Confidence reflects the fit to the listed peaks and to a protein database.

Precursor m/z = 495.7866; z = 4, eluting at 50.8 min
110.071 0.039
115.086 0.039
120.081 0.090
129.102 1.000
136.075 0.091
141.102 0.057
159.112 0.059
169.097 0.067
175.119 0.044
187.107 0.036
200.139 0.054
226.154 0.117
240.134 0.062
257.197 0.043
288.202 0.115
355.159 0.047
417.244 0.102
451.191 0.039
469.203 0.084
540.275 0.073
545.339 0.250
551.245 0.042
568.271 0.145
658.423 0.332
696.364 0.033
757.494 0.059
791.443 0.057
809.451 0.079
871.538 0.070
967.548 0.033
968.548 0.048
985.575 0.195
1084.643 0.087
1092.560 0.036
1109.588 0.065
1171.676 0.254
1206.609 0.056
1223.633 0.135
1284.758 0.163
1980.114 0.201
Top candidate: [Gln->pyro-Glu]-QDKNVKLSVNNVLKEIR [very high, 99%]
Formula: C86H150N26O27
Mass error: +0.5 ppm
Bond coverage: 14 of 16
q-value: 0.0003
Protein's organism: Bos taurus
Fragment matches: 159.112 is int(SV-CO); 169.097 is int(SV-H2O); 175.119 is y_1; 187.107 is int(SV); 288.202 is y_2; 355.159 is b_3; 417.244 is y_3; 451.191 is b_4-H2O; 469.203 is b_4; 540.275 is a_5; 545.339 is y_4; 551.245 is b_5-NH3; 568.271 is b_5; 658.423 is y_5; 696.364 is b_6; 757.494 is y_6; 791.443 is b_7-H2O; 809.451 is b_7; 871.538 is y_7; 968.548 is y_8-NH3; 985.575 is y_8; 1084.643 is y_9; 1092.560 is b_10-NH3; 1109.588 is b_10; 1171.676 is y_10; 1206.609 is b_11-NH3; 1223.633 is b_11; 1284.758 is y_11; 1980.114 is precursor

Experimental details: Biological source: Bos taurus. Prep note: protease digestion skipped.